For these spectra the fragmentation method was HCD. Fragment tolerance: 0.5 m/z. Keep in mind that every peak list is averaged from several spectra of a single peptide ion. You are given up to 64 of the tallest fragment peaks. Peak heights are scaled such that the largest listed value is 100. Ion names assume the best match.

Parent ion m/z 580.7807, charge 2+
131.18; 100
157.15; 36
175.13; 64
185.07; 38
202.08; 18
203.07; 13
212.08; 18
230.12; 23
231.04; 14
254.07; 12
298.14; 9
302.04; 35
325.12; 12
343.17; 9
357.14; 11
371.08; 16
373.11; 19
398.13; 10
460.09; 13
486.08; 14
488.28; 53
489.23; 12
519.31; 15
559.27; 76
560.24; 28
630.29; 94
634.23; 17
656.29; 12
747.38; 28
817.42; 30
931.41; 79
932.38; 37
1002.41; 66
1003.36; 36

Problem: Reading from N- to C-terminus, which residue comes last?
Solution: Arginine, written R.

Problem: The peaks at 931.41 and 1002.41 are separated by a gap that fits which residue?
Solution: It works out to 71.00, which fits alanine (A) (residue mass 71.04).

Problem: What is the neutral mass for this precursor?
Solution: 1159.547 Da. Working: subtract the proton mass 1.00728 from the m/z, then multiply by 2.

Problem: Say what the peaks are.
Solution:
y1: 175.13
y4: 488.28
y5: 559.27
y6: 630.29
y9: 931.41
y10: 1002.41
b3: 230.12
b5: 460.09
y1-H2O: 157.15
b3-H2O: 212.08
a2: 131.18
a3: 202.08
y4 isotope: 489.23
y5 isotope: 560.24
y9 isotope: 932.38
y10 isotope: 1003.36

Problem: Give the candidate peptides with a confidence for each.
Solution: SAADDAAAALER
Reliability: almost certain, 99%
Competing matches: none in contention

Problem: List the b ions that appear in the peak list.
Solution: b3 and b5.